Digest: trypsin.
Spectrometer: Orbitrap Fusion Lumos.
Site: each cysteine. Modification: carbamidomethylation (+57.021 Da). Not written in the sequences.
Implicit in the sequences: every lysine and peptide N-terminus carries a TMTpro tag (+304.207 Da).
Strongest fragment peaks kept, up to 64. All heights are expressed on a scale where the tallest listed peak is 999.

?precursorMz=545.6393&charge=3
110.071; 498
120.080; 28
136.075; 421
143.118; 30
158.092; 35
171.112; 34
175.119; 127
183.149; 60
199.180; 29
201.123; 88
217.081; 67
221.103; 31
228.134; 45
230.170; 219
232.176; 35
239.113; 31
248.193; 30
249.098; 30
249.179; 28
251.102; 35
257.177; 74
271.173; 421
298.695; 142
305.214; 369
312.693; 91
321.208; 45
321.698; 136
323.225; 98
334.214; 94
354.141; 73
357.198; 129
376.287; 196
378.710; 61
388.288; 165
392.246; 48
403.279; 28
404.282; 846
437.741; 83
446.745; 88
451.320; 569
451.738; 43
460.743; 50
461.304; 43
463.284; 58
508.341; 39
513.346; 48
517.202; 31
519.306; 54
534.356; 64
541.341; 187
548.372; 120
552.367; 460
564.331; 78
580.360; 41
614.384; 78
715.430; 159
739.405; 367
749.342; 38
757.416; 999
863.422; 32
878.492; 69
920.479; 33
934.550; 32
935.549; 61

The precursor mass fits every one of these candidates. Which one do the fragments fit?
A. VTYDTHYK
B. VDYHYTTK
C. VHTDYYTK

C, that is, VHTDYYTK. Per candidate, the matched b and y ions number 3 for A, 4 for B and 11 for C.

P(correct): 99%
Assigned peaks: [(110.07, "imm H"), (136.08, "imm Y"), (217.08, "int. TD"), (221.10, "int. HT-H2O"), (239.11, "int. HT"), (271.17, "b2 2+"), (305.21, "tag ion"), (312.69, "b3-H2O 2+"), (321.70, "b3 2+"), (354.14, "int. HTD"), (376.29, "a1"), (404.28, "b1"), (451.32, "y1"), (451.74, "b5-H2O 2+"), (460.74, "b5 2+"), (513.35, "a2"), (517.20, "int. HTDY"), (534.36, "y2-H2O"), (541.34, "b2"), (552.37, "y2"), (715.43, "y3"), (739.41, "b4-H2O"), (757.42, "b4"), (878.49, "y4"), (920.48, "b5")]